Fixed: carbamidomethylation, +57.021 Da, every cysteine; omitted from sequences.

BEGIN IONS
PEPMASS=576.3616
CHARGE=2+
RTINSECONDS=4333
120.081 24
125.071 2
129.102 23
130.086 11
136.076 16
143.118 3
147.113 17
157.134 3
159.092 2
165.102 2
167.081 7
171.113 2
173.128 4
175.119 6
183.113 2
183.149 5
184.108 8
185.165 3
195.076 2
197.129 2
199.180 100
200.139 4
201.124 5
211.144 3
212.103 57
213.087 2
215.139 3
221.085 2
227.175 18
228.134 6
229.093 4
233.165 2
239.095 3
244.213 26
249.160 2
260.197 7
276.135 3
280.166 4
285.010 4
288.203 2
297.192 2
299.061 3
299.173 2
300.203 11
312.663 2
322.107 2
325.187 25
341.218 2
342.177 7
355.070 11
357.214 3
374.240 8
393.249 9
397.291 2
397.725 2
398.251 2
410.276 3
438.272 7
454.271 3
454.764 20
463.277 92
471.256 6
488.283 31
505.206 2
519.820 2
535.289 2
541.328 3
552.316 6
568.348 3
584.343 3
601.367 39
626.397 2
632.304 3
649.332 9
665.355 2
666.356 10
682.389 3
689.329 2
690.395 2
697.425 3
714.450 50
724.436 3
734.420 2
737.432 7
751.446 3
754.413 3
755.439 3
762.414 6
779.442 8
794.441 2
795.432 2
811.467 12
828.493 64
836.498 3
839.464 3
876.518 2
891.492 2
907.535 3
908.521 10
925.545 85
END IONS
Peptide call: LIPNLLNNLK (0.99)
Elemental formula: C53H94N14O14 | Calculated monoisotopic mass: 1150.7074 Da | Precursor error: +1.1 ppm | Matched intensity: 73% | Bonds covered: 9 of 9 | From protein: AP-1 complex subunit gamma (EHI_196890, C4LVA7) | Order taken from the database: none
Annotation:
ion	m/z
y1-H2O	129.102
y1-NH3	130.086
y1	147.113
internal-IP-CO	183.149
internal-PN-CO	184.108
a2	199.180
internal-NL-CO	200.139
internal-IP	211.144
internal-PN	212.103
b2	227.175
internal-NL	228.134
internal-NN	229.093
y2	260.197
internal-IPN	325.187
internal-NLL	341.218
internal-LNN	342.177
y3-NH3	357.214
y3	374.240
a4	410.276
b4	438.272
y8-NH3++	454.764
y8++	463.277
y4-NH3	471.256
y4	488.283
y9++	519.820
internal-PNLLN	552.316
y5-NH3	584.343
y5	601.367
internal-PNLLNN	666.356
y6-NH3	697.425
y6	714.450
y7-NH3	811.467
y7	828.493
y8-NH3	908.521
y8	925.545

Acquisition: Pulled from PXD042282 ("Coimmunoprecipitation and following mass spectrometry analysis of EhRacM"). The sample under study is from Entamoeba histolytica HM-1:IMSS. Sample conditions: strain: HM-1:IMSS; material: trophozoites; genotype: empty vector (pEhEx-HA mock); treatment: DSP crosslinking; medium: BIS medium; extract: anti-HA co-immunoprecipitation eluate. For digestion, trypsin was used. The instrument used was Orbitrap Fusion Lumos.